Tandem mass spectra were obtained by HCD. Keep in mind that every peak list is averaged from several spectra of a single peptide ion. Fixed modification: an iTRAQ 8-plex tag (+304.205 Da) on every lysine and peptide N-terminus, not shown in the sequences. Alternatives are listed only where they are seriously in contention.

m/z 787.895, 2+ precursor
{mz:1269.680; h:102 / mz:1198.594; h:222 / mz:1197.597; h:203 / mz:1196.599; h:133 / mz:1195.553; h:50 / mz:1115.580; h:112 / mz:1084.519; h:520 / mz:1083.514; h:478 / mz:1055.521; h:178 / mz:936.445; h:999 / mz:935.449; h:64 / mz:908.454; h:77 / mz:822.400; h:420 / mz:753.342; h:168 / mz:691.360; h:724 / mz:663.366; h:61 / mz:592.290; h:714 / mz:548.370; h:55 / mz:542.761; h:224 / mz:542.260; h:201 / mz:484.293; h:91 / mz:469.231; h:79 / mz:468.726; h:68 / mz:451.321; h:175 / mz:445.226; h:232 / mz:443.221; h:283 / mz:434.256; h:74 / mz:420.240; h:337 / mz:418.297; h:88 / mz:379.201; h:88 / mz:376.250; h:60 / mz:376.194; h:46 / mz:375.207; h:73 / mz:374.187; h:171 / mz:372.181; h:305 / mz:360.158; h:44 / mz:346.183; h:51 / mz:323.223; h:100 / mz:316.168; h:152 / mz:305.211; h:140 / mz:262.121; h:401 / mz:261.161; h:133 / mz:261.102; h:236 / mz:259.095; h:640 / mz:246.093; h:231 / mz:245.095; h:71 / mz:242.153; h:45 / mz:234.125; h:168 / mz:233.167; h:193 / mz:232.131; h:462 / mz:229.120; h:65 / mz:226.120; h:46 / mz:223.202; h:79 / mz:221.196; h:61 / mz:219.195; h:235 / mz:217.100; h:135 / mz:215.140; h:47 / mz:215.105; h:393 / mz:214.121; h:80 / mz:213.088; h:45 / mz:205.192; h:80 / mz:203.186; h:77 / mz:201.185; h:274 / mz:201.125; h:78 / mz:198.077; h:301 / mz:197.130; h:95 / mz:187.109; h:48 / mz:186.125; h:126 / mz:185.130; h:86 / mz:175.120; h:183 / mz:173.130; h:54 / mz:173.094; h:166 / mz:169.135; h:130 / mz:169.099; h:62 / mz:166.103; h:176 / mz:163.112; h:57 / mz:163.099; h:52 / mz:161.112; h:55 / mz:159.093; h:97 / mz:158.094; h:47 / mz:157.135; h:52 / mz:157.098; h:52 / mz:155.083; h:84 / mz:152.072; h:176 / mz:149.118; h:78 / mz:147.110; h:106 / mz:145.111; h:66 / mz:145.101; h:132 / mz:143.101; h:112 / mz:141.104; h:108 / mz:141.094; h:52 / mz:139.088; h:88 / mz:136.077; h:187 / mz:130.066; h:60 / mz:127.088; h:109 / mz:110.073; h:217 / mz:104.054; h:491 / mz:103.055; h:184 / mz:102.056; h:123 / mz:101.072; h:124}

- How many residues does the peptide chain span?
  11 residues in total.

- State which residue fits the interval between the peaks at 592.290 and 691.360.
  The separation is 99.070, consistent with valine (V) at residue mass 99.068.

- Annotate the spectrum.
  104.05 -> M immonium; 214.12 -> y2-H2O; 215.11 -> y2-NH3; 232.13 -> y2; 305.21 -> tag ion; 375.21 -> int NFL; 379.20 -> y3; 420.24 -> b1; 592.29 -> b3; 663.37 -> a4; 691.36 -> b4; 822.40 -> b5; 908.45 -> a6; 936.45 -> b6; 1055.52 -> a7; 1083.51 -> b7; 1084.52 -> b7 M+1; 1196.60 -> b8

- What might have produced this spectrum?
  * DGDVMNFLFNV (99%)

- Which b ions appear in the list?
  b1, b3, b4, b5, b6, b7 and b8.

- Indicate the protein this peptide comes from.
  Ribosome-binding ATPase YchF (ychF, P0ABU2), residues 353 to 363.

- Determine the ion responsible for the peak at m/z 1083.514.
  The m/z 1083.514 peak is b7, meaning the first 7 residues (DGDVMNF), charge 1+.